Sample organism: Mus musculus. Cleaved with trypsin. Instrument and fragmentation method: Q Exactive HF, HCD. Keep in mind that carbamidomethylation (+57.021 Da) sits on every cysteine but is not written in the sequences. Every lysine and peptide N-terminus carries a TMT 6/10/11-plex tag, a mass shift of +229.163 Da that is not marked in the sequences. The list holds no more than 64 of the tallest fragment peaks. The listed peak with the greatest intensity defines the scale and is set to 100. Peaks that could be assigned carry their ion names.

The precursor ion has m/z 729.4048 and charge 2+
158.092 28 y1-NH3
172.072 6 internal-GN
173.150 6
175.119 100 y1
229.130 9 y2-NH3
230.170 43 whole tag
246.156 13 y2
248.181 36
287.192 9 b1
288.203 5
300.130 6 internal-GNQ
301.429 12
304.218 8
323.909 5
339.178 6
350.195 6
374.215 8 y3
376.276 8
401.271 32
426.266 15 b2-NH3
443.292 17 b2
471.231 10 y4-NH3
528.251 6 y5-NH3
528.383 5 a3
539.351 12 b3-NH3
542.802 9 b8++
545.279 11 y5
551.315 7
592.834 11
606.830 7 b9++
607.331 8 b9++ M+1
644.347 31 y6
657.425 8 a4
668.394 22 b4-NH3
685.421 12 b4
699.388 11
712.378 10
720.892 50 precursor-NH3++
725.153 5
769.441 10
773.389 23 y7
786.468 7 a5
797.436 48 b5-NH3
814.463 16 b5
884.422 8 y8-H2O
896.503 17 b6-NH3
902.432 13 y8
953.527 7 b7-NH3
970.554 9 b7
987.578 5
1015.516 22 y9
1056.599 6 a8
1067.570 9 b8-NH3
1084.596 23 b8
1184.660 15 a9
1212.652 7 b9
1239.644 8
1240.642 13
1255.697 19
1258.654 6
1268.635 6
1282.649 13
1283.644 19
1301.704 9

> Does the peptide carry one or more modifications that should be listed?
Modifications to report: none.

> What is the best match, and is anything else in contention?
* GRLEEVGNQAR, probability 0.99